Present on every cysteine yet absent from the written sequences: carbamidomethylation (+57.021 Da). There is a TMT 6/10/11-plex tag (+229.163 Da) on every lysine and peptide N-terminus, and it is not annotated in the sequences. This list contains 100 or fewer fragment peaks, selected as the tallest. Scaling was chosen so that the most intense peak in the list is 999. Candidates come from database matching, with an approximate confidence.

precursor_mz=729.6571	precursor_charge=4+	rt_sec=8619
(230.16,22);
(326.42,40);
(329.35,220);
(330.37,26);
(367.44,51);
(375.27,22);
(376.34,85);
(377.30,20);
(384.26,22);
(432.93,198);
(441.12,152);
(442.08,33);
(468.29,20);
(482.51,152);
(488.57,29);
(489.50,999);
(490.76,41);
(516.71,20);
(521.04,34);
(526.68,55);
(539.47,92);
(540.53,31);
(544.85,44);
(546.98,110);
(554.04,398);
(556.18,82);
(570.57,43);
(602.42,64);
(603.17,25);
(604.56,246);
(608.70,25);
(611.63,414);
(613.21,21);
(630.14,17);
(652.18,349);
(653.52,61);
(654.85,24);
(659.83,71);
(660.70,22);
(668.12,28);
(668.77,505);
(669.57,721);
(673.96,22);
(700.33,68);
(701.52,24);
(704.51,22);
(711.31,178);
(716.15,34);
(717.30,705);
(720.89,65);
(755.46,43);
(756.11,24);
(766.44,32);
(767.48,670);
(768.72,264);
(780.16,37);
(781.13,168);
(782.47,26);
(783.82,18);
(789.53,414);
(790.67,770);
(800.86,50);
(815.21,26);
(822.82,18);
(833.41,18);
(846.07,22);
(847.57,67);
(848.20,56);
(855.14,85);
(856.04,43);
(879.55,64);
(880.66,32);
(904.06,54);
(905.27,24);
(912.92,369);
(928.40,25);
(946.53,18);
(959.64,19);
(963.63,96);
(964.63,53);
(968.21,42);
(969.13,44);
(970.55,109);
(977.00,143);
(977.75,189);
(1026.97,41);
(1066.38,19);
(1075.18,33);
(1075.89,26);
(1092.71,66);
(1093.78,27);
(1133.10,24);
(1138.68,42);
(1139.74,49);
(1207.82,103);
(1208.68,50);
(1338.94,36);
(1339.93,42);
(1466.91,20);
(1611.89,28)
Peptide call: VPLLDPVEDMQIDDEPFKK (almost certain, 99%)
Explained intensity: 67%
Bonds covered: 15 of 18
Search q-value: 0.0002
Taxon: Paratrimastix pyriformis
Precursor neutral mass: 2914.599 Da
Fragment annotation: [(329.35, "b1"), (376.34, "y1"), (377.30, "y1 13C"), (432.93, "b6(2+)"), (441.12, "y3(2+)"), (482.51, "b7(2+)"), (489.50, "y4(2+)"), (539.47, "b3"), (540.53, "b3 13C"), (546.98, "b8(2+)"), (554.04, "y5(2+)"), (604.56, "b9(2+)"), (611.63, "y6(2+)"), (668.77, "y7(2+)"), (711.31, "y14-18(3+)"), (717.30, "y14(3+)"), (767.48, "b5"), (789.53, "y9(2+)"), (790.67, "b12(2+)"), (848.20, "b13(2+)"), (855.14, "y10(2+)"), (912.92, "y11(2+)"), (963.63, "b7"), (964.63, "b7 13C"), (977.00, "y12(2+)"), (977.75, "y4"), (1075.18, "y14(2+)"), (1092.71, "b8"), (1093.78, "b8 13C"), (1207.82, "b9"), (1208.68, "b9 13C"), (1338.94, "b10"), (1466.91, "b11")]

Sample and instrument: Source organism: Paratrimastix pyriformis. Conditions of this sample: material: cells; tmt channels: differential centrifugation subcellular fractions (LOPIT). The proteins had been digested by trypsin. The measurements used Orbitrap Fusion as the mass spectrometer and CID for fragmentation. Fragments were measured at unit resolution, so match them within 0.5 m/z.